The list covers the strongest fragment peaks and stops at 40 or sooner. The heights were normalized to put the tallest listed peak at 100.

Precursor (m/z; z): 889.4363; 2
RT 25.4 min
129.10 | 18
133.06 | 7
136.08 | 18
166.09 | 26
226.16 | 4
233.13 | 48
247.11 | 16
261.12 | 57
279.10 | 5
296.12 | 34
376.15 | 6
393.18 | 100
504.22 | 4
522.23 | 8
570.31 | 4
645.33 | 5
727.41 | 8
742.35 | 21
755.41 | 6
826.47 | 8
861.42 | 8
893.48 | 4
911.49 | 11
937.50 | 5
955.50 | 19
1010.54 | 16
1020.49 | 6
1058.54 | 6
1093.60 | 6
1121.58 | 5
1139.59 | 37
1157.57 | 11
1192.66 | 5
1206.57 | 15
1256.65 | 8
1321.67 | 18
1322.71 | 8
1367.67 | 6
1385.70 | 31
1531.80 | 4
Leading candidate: VM[Oxidation]PSPKVSDTVVEPYN (0.90)
Chemical formula: C78H124N18O27S
Bond coverage: 6 of 15
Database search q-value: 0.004
Observed mass: 1776.858 Da
Order not shown by the fragments: V1-M2, P3-V7, S8-V12
Assignments:
ion	m/z
y3	393.18
internal-PY	261.12
internal-PY-CO	233.13
y2	296.12
b13	1385.70
immonium Y	136.08
b2	247.11
b12	1256.65
y1	133.06
b7	755.41
b13-H2O	1367.67
y3-NH3	376.15
b12-CH4SO	1192.66
internal-PK	226.16

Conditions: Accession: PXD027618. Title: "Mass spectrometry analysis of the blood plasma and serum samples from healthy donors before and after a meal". Sample source (organism): Homo sapiens. Recorded for this sample: material: blood serum; clinical group: healthy; extract: endogenous peptides (below 10 kDa ultrafiltrate, C18 desalted). The experiment did not involve protease digestion of the sample. Measured on Q Exactive HF.